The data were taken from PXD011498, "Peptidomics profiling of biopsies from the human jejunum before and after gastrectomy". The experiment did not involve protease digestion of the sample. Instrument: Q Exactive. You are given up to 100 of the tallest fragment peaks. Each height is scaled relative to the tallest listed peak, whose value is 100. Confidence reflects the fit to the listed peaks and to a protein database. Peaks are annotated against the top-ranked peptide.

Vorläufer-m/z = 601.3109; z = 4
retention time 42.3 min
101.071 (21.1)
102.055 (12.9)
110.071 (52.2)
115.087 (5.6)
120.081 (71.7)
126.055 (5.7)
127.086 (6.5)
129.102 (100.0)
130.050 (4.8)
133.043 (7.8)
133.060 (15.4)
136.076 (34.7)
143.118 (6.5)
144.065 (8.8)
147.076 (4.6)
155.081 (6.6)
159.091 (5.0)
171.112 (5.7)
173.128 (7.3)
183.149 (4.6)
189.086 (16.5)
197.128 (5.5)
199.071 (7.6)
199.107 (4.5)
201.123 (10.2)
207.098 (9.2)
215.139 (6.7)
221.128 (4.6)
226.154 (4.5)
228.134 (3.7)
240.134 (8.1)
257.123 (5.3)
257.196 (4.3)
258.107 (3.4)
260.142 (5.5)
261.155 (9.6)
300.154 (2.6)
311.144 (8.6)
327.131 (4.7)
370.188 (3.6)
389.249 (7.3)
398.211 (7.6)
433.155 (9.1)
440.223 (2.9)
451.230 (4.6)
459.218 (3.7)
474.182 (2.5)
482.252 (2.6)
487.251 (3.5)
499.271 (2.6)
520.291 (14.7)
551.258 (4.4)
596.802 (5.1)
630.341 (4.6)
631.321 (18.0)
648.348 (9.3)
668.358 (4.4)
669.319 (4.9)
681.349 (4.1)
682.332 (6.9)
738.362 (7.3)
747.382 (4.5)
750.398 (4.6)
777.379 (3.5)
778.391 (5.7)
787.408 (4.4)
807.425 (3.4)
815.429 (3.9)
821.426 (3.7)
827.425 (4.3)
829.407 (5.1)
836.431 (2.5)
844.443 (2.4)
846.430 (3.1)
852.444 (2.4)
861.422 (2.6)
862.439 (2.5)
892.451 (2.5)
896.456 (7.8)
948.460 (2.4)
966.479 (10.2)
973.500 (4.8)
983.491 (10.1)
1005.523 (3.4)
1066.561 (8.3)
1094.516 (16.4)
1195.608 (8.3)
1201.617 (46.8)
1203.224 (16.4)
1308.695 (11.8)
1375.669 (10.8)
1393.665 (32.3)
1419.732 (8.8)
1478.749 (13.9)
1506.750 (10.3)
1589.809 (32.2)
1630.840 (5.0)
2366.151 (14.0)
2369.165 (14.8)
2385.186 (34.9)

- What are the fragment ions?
  101.071 is Q immonium; 102.055 is E immonium; 110.071 is H immonium; 120.081 is F immonium; 133.060 is y1; 143.118 is int(GL-CO); 171.112 is int(GL); 189.086 is a2; 197.128 is int(LT-H2O); 199.071 is b2-H2O; 215.139 is int(LT); 228.134 is int(LN); 257.196 is int(KK); 258.107 is int(QE); 260.142 is int(MK); 261.155 is y2; 300.154 is int(LEG); 327.131 is b3-H2O; 389.249 is y3; 398.211 is y6++; 440.223 is y7-NH3++; 474.182 is b4; 487.251 is int(TQEK); 520.291 is y4; 596.802 is parent-H2O++++; 631.321 is y5-NH3; 648.348 is y5; 778.391 is y6-NH3; 787.408 is y13++; 829.407 is b7; 892.451 is y15-NH3++; 896.456 is y7; 1066.561 is y9; 1094.516 is b9; 1195.608 is y10; 1308.695 is y11; 1393.665 is b12; 1419.732 is y12-NH3; 1478.749 is a13; 1506.750 is b13

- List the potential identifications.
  {"DTQEKLNHQLEGLTFQMKKN": 0.99}

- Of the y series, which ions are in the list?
  y1, y2, y3, y4, y5, y6, y7, y9, y10, y11 and y13.

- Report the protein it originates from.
  Apolipoprotein A-IV (APOA4, P06727), residues 229 to 248.

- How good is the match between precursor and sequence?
  The calculated m/z equals 601.3088; accordingly, the error equals +3.5 ppm.

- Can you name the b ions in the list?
  b4, b7, b9, b12 and b13.